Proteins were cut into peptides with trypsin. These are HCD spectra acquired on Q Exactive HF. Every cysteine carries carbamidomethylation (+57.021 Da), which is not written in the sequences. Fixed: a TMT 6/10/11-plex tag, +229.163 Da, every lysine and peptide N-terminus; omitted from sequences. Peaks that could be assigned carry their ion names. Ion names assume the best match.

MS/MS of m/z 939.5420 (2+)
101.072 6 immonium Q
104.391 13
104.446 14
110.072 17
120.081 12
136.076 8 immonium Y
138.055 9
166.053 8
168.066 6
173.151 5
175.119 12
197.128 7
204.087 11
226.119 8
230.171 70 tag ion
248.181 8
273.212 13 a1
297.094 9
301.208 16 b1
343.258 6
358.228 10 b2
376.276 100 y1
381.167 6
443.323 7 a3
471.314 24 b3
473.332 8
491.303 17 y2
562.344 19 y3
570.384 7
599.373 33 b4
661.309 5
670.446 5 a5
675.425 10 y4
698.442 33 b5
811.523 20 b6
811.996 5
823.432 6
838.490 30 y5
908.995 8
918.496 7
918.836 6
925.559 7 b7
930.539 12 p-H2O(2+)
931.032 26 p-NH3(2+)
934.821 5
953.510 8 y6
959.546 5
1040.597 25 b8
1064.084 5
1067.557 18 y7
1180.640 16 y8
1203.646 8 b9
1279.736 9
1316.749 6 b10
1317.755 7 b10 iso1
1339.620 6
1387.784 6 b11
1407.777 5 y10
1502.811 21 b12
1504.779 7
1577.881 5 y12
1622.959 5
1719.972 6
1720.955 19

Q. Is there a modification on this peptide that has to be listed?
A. Negative.

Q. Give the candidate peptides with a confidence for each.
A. AGLQVLNDYLADK
Confidence in the match: near certain, 99%
Runners-up: none found

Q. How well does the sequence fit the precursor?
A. By calculation the m/z is 939.5405, which means an error of +1.6 ppm.

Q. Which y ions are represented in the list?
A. y1, y2, y3, y4, y5, y6, y7, y8, y10 and y12.

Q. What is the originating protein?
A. Elongation factor 1-beta (Eef1b2, A6IPG1), residues 10 to 22; the same sequence is also encoded elsewhere (other genes: 3).

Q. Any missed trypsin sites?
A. No missed cleavages.